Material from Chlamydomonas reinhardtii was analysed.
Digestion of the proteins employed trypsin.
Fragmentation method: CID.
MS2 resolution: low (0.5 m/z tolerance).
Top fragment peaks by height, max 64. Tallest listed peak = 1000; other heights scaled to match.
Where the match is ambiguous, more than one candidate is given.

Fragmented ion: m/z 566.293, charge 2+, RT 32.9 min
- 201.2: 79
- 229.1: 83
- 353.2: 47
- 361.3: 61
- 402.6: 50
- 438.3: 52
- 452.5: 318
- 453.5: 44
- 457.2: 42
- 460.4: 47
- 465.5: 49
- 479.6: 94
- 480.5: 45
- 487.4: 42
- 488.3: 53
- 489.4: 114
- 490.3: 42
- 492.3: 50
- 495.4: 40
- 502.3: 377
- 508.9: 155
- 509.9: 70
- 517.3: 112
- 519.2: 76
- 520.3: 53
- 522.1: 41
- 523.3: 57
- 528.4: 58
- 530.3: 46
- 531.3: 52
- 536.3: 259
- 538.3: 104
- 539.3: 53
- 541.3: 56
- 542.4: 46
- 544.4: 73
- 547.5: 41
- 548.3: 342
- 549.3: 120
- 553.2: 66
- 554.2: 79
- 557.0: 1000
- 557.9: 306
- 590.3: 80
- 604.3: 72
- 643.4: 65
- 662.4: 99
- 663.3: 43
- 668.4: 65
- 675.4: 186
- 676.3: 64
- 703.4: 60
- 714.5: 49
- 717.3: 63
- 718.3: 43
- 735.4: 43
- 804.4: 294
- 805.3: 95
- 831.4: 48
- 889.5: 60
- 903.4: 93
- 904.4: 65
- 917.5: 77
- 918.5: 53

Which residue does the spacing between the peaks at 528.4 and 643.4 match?
A gap of 115.0 fits aspartate (D), residue mass 115.0.

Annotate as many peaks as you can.
361.3 [y2 +WR]; 489.4 [y3 +K]; 604.3 [y4 +D]; 675.4 [y5 +A]; 804.4 [y6 +E]; 903.4 [y7 +V]; 452.5 [y7²⁺]; 508.9 [y8²⁺ +L]; 229.1 [b2 +DL]; 457.2 [b4 +VE]; 528.4 [b5 +A]; 643.4 [b6 +D]; 201.2 [a2]; 557.0 [p-H2O²⁺]; 490.3 [y3 isotope]; 676.3 [y5 isotope]; 805.3 [y6 isotope]; 904.4 [y7 isotope]

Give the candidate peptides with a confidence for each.
  DLVEADKWR - 99%

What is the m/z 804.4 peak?
m/z 804.4: y6, the last 6 residues (EADKWR), charge 1+.